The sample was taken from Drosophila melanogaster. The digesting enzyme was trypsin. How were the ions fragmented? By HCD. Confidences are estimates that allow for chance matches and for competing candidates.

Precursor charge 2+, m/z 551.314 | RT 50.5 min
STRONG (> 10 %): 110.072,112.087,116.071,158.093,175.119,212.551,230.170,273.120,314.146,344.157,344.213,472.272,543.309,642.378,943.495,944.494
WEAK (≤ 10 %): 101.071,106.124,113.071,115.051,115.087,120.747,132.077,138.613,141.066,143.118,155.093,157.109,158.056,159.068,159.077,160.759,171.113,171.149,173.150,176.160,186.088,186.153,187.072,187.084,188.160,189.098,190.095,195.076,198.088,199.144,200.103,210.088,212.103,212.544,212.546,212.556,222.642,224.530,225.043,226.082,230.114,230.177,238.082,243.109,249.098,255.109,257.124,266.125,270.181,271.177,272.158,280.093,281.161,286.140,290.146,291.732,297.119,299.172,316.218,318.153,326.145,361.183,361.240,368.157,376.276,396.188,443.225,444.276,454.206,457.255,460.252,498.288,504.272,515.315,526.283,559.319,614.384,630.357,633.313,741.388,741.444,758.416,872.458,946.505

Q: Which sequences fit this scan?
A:
* [TMT6plex]-NQAVVADR (very strong)

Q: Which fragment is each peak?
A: {"175.119": "y1", "543.309": "b3", "230.170": "tag ion", "472.272": "b2", "642.378": "b4", "158.093": "y1-NH3", "344.213": "b1", "273.120": "y2-NH3", "344.157": "y3-NH3", "112.087": "R-NH3 immonium", "515.315": "a3", "444.276": "a2", "299.172": "internal-QAV", "614.384": "a4", "361.183": "y3", "316.218": "a1", "758.416": "y7", "460.252": "y4", "200.103": "internal-QA", "741.444": "b5", "526.283": "b3-NH3", "290.146": "y2", "630.357": "y6", "143.118": "internal-AV-CO", "187.072": "internal-AD", "270.181": "internal-AVV", "741.388": "y7-NH3", "443.225": "y4-NH3", "559.319": "y5", "171.113": "internal-AV", "101.071": "Q immonium", "286.140": "internal-VAD", "159.077": "internal-AD-CO", "157.109": "y1-H2O", "171.149": "internal-VV-CO", "199.144": "internal-VV"}

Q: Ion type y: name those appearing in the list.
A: y1, y2, y3, y4, y5, y6 and y7.

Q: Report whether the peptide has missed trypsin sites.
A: The peptide contains none.

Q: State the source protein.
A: RutC family protein UK114 (UK114, Q9V3W0), residues 22 to 29.